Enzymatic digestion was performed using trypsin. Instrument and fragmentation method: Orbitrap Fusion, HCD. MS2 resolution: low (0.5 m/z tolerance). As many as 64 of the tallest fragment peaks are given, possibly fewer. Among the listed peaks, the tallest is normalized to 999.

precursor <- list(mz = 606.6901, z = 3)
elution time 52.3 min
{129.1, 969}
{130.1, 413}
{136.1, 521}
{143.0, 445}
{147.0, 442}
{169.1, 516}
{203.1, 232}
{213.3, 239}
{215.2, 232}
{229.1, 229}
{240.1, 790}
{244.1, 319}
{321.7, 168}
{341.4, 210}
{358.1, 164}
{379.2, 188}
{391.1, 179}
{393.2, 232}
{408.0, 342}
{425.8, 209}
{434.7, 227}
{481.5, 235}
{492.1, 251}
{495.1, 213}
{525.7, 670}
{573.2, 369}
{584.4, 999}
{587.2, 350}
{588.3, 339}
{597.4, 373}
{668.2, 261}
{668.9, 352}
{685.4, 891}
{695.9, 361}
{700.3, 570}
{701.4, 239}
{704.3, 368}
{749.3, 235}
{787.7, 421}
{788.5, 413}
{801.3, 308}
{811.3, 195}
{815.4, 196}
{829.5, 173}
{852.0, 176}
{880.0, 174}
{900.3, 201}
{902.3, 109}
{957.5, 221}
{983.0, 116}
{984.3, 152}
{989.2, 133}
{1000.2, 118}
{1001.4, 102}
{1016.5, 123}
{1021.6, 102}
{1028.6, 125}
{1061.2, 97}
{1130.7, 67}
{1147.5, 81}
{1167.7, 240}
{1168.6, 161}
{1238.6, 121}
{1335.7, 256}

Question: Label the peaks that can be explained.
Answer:
147.0,y1 +K
391.1,y3 +LM
700.3,y6 +PIV
957.5,y8 +EK
1167.7,y10 +PI
584.4,y10++
1238.6,y11 +A
1335.7,y12 +P
668.9,y12++
704.3,y13++ +A
787.7,y15++ +PA
525.7,y15+++
143.0,b2 +AA
244.1,b3 +T
829.5,y16-H2O++
701.4,y6 13C
1168.6,y10 13C

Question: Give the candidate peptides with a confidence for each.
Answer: AATPAAPAPIEKPIVLMK
Match probability: 99%